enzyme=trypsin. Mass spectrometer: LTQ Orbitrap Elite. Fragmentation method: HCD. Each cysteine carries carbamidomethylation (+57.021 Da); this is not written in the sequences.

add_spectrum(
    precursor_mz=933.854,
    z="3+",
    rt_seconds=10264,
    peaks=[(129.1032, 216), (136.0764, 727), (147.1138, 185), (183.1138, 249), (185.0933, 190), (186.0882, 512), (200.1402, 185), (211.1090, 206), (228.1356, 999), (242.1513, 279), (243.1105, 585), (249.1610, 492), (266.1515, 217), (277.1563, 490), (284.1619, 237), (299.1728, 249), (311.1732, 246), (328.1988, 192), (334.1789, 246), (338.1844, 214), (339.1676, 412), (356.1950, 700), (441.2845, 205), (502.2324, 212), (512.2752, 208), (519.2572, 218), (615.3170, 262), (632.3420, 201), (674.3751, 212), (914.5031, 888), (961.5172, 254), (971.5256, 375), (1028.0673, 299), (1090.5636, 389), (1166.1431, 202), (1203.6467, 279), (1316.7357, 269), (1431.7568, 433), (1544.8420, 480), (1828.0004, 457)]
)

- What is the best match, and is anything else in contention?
  INAGLYILNPSVIDLIEMRPTSIEK 99%

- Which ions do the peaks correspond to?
  - y1-H2O+, 129.1032
- Y immonium, 136.0764
- y1+, 147.1138
- int. PS, 185.0933
- int. NA, 186.0882
- a2+, 200.1402
- b2-NH3+, 211.1090
- b2+, 228.1356
- int. AGL, 242.1513
- int. NAG, 243.1105
- int. LY-CO, 249.1610
- int. PSV-H2O, 266.1515
- int. LY, 277.1563
- int. PSV, 284.1619
- b3+, 299.1728
- a4+, 328.1988
- int. GLY, 334.1789
- b4-H2O+, 338.1844
- b4-NH3+, 339.1676
- b4+, 356.1950
- int. PSVID, 512.2752
- b6-NH3+, 615.3170
- b6+, 632.3420
- y6+, 674.3751
- y16++, 914.5031
- y8+, 961.5172
- y17++, 971.5256
- y18++, 1028.0673
- y9+, 1090.5636
- y20++, 1166.1431
- y10+, 1203.6467
- y11+, 1316.7357
- y12+, 1431.7568
- y13+, 1544.8420
- y16+, 1828.0004